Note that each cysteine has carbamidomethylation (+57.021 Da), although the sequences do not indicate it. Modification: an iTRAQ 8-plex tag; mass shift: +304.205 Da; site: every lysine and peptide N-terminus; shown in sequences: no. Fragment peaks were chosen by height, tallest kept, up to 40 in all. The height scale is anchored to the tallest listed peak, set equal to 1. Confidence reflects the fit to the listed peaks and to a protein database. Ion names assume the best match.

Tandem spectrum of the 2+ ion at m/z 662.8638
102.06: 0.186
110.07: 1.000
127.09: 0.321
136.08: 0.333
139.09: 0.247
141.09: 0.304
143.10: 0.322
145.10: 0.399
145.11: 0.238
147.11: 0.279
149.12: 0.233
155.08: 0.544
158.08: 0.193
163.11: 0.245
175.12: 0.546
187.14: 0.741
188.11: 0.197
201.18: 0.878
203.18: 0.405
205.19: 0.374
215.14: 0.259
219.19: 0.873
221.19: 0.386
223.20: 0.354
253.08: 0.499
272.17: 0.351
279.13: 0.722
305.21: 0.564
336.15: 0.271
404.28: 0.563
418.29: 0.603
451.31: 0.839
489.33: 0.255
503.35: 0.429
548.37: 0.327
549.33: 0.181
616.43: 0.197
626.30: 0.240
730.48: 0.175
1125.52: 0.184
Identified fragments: Imm-Y (136.08) | y2 (279.13) | y3 (336.15) | b1 (404.28) | b2 (503.35) | b3 (616.43) | b4 (730.48)
Shortlist:
- VVINCVGPY (confidence 99%)
Mods: only the fixed ones | Chemical formula: C53[13C]7H97N14[15N]O16S | Monoisotopic mass: 1323.7164 Da | Error: -2.5 ppm | Share of listed intensity explained: 17% | Bonds covered: 6 of 8 | Neutral mass: 1323.713 Da

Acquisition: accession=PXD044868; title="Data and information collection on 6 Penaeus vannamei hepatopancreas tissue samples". Taxon: Penaeus vannamei. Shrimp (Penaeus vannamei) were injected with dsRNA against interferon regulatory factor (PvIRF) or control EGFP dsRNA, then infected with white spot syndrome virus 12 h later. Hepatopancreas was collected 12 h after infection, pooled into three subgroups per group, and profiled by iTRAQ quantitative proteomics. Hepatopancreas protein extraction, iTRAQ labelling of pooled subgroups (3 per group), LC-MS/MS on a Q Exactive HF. Sample details: material: hepatopancreas; treatment: white spot syndrome virus infection; time: 12 h post infection. Proteins were subjected to digestion with trypsin. The measurements were made on Q Exactive HF.